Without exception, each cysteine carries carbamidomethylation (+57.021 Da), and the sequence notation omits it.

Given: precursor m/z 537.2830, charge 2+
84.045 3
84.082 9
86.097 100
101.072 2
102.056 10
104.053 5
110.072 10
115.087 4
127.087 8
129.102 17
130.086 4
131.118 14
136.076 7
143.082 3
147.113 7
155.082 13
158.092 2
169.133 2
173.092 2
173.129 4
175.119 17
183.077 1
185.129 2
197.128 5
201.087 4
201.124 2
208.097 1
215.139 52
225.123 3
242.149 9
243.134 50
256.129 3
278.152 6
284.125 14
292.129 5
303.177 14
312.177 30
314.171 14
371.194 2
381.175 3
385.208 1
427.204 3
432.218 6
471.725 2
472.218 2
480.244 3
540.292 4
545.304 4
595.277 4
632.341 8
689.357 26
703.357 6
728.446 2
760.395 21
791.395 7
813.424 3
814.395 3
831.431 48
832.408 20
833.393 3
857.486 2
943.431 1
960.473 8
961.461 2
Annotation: 175.119 -> y1 +R, 303.177 -> y2 +Q, 432.218 -> y3 +E, 545.304 -> y4 +I, 632.341 -> y5 +S, 689.357 -> y6 +G, 760.395 -> y7 +A, 831.431 -> y8 +A, 960.473 -> y9 +E, 243.134 -> b2 +LE, 314.171 -> b3 +A, 385.208 -> b4 +A, 158.092 -> y1-NH3, 813.424 -> y8-H2O, 225.123 -> b2-H2O, 215.139 -> a2, 115.087 -> internal-AA-CO, 143.082 -> internal-AA, 173.092 -> internal-EA-CO, 173.129 -> internal-SI-CO, 183.077 -> internal-EA-H2O, 201.087 -> internal-EA, 201.124 -> internal-SI, 371.194 -> internal-IEQ, 84.045 -> imm E-H2O, 86.097 -> imm L/I, 101.072 -> imm Q, 102.056 -> imm E
Candidate sequences:
1. LEAAGSIEQR | very high
Share of listed intensity explained: 63%
Cleavages seen: 9 of 9
From protein: Adventurous gliding motility protein AgmK (agmK, Q1D2V1)
Stretches of unproven order: none

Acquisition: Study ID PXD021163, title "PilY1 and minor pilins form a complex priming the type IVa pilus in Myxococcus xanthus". Derived from Myxococcus xanthus DK 1622. Recorded for this sample: strain: DK1622 derivative. Digest: trypsin. The peptides were measured on Q Exactive.